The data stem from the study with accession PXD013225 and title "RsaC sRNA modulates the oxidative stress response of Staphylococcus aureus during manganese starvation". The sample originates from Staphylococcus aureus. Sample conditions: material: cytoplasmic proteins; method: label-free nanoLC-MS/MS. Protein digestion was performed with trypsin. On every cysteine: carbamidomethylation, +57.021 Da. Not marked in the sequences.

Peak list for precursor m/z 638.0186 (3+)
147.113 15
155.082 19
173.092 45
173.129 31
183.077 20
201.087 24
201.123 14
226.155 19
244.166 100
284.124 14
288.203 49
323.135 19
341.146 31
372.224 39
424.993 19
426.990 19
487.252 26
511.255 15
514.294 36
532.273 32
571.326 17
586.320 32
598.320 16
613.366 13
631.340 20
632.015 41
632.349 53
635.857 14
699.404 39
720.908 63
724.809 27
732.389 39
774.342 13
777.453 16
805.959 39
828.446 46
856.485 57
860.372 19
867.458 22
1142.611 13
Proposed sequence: EATGLGLKDAKELVDGAPK
Confidence: 0.99
Modified residues: none
Explained intensity: 72%
Bonds covered: 14 of 18
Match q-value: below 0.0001
Protein match: Large ribosomal subunit protein bL12 (rplL, P66061)
Residues: 76-94
Species: Staphylococcus aureus
Residues the ladder does not order: E1-A2, G6-L7, A10-K11, G16-A17
Peak assignments: 244.166 is y2; 720.908 is y14^2; 856.485 is y17^2; 632.349 is prec-NH3^3; 828.446 is y8; 173.092 is a2; 632.015 is prec-H2O^3; 372.224 is y4; 805.959 is y16^2; 699.404 is y7; 514.294 is y10^2; 586.320 is y6; 341.146 is b4-H2O; 487.252 is y5; 201.087 is b2; 867.458 is b9-H2O; 183.077 is b2-H2O; 226.155 is y2-H2O; 571.326 is y17^3; 777.453 is y15^2; 598.320 is b12-H2O^2; 511.255 is b6-H2O; 147.113 is y1; 284.124 is b3-H2O; 635.857 is y12^2; 1142.611 is y11